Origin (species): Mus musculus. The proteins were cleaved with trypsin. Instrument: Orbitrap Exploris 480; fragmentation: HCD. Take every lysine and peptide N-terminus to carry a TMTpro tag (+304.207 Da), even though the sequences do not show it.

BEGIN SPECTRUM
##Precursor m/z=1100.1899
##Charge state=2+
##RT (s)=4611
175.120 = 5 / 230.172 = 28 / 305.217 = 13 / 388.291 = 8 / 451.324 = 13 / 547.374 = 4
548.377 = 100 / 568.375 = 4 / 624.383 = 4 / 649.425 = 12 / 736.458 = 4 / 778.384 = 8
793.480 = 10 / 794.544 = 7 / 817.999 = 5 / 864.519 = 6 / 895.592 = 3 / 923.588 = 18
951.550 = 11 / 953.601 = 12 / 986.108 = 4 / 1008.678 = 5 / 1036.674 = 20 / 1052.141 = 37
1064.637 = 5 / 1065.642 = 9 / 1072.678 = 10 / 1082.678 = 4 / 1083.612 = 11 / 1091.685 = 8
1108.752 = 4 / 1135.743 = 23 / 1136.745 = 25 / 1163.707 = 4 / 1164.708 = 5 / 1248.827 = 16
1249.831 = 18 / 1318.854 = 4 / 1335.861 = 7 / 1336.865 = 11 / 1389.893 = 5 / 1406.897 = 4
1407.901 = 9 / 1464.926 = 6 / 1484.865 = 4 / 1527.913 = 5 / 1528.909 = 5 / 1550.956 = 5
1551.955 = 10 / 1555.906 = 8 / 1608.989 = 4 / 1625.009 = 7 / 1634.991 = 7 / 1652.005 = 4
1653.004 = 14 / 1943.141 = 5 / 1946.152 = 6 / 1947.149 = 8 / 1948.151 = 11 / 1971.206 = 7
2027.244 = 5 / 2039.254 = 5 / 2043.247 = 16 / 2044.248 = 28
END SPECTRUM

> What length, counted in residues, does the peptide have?
It contains 13 residues.

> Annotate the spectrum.
cleaved tag at 305.217; y1 at 451.324; y2 at 548.377; y3 at 649.425; y4 at 736.458; y5 at 793.480; b2 at 794.544; b11-NH3++ at 817.999; y6 at 864.519; a3 at 895.592; b3 at 923.588; y7 at 951.550; a4 at 1008.678; b4 at 1036.674; y8 at 1064.637; prec-NH3++ at 1091.685; b5 at 1135.743; b5 M+1 at 1136.745; y9 at 1163.707; y9 M+1 at 1164.708; b6 at 1248.827; b6 M+1 at 1249.831; b7 at 1335.861; b7 M+1 at 1336.865; b8 at 1406.897; b10 at 1550.956; b11 at 1652.005

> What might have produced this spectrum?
{"GKEIVLSAGSTPK": "99%"}

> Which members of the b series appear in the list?
b2, b3, b4, b5, b6, b7, b8, b10 and b11.

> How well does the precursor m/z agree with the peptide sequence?
m/z calculated: 1100.1801. Resulting error: +8.9 ppm.

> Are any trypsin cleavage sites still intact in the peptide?
1, on the C-terminal side of K2.

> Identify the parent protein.
Cytoplasmic dynein 1 heavy chain 1 (Dync1h1, Q9JHU4), residues 3909 to 3921.